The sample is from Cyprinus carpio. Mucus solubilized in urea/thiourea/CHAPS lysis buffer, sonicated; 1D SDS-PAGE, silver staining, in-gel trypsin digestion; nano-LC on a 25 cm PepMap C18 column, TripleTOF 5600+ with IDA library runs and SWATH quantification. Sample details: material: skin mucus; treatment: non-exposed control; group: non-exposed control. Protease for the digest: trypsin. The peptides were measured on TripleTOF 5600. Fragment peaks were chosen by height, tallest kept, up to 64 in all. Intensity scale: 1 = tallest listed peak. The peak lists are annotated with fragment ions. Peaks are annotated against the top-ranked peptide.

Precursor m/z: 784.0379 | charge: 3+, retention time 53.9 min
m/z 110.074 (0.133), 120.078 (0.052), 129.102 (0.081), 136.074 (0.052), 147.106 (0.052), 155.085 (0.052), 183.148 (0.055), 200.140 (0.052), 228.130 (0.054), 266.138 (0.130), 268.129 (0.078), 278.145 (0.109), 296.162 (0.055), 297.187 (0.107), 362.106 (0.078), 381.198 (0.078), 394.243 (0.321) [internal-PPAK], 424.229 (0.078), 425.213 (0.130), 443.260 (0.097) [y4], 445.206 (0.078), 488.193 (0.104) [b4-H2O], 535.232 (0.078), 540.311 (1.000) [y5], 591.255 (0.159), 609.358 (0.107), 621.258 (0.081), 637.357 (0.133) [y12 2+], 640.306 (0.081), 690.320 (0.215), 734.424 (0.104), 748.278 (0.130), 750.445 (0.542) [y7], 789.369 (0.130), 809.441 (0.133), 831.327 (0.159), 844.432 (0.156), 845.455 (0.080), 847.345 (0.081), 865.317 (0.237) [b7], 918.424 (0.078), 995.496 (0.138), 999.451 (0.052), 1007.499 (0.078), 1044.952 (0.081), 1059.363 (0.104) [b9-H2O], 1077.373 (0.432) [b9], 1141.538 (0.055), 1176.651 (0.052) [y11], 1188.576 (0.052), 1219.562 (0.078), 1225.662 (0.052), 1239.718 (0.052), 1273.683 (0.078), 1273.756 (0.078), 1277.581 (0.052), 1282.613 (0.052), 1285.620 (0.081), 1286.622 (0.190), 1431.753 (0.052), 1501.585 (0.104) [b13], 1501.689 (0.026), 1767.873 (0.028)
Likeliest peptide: DMKMDDEPDPPTEVPLPPAKQ - 0.90
Mods: none; Elemental formula: C101H160N24O36S2; Precursor mass error: +2.1 ppm; Observed mass: 2349.092 Da